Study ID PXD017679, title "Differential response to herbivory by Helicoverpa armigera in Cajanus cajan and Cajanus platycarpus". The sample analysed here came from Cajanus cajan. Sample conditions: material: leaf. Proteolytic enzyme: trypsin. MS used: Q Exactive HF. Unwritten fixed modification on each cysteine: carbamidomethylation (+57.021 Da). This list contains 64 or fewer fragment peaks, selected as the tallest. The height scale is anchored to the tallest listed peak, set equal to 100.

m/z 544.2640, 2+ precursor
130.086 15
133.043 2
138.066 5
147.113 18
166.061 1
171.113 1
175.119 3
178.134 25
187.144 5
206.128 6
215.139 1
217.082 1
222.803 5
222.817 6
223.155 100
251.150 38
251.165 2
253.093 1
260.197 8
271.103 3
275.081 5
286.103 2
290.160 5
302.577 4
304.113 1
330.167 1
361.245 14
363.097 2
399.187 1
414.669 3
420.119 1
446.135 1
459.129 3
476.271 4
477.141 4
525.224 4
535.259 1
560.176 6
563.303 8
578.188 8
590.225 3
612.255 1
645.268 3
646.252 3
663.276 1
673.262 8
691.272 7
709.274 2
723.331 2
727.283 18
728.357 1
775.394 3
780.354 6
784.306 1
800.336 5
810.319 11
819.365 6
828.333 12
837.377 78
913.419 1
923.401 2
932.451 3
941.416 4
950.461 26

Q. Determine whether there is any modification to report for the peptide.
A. None to report.

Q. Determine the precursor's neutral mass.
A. By the relation M = (m/z − 1.00728) × 2, M is 1086.513 Da.

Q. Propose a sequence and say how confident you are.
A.
  HIGGCSDTLK - very strong

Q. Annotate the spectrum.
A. 147.11 y1, 260.20 y2, 361.25 y3, 476.27 y4, 563.30 y5, 723.33 y6, 780.35 y7, 837.38 y8, 950.46 y9, 251.15 b2, 525.22 b5, 612.26 b6, 727.28 b7, 828.33 b8, 414.67 b8^2, 941.42 b9, 130.09 y1-17, 819.37 y8-18, 932.45 y9-18, 290.16 b3-18, 709.27 b7-18, 810.32 b8-18, 923.40 b9-18, 223.16 a2, 800.34 a8, 913.42 a9, 535.26 precursor-18^2, 171.11 internal IG, 187.14 internal TL-28, 215.14 internal TL, 217.08 internal DT, 275.08 internal GGC, 286.10 internal SDT-18, 304.11 internal SDT, 330.17 internal DTL, 363.10 internal CSD, 420.12 internal GCSD, 133.04 immonium C(cam)

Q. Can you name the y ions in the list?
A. y1, y2, y3, y4, y5, y6, y7, y8 and y9.